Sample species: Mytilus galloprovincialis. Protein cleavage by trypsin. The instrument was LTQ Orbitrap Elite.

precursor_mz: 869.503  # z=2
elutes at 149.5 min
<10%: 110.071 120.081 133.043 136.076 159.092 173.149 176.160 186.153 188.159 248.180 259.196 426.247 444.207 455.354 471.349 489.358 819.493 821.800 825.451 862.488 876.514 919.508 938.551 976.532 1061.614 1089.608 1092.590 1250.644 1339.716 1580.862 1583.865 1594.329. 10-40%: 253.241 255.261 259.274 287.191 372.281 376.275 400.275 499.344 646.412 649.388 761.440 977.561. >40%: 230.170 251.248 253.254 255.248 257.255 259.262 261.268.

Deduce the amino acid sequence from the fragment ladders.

Precursor: m/z 869.503; charge: 2+; neutral mass: 1736.991 Da.

y ions: C-terminus first, starting mass water plus a proton (19.018):
y1 376.275: +357.257 = K(+229.16)
y2 489.358: +113.083 = L/I
y3 649.388: +160.030 = C(+57.02)
y5 819.493: +170.105 = possibly A + V, or G + L/I
y6 876.514: +57.021 = G
y7 977.561: +101.047 = T
y8 1092.590: +115.029 = D
What is left from the last y ion to MH+: 645.41 = a gap, not read here

From a start of one proton (1.007), the b ions read from the N-terminal end:
b1 287.191: +286.184 = G with the terminal +229.16
b2 400.275: +113.084 = L/I
b3 499.344: +99.069 = V
b4 646.412: +147.068 = F
b5 761.440: +115.028 = D
b6 862.488: +101.048 = T
b7 919.508: +57.020 = G
b8 976.532: +57.024 = G
b9 1089.608: +113.076 = L/I
Last b ion to MH+ minus water: 630.38 = a gap, not read here

Peptide: [TMT6plex]-GIVFDTGGLC[Carbamidomethyl]IK[TMT6plex] | calculated mass: 1736.990 Da. Note that the steps do not separate L from I.

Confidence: confident, 99%
Assignments:
- 376.275: y1
- 489.358: y2
- 649.388: y3
- 819.493: y5
- 876.514: y6
- 977.561: y7
- 1092.590: y8
- 287.191: b1
- 400.275: b2
- 499.344: b3
- 646.412: b4
- 761.440: b5
- 862.488: b6
- 919.508: b7
- 976.532: b8
- 1089.608: b9
- 259.196: a1
- 372.281: a2
- 471.349: a3
- 1061.614: a9
- 120.081: immonium F
- 133.043: immonium C(cam)
- 230.170: intact tag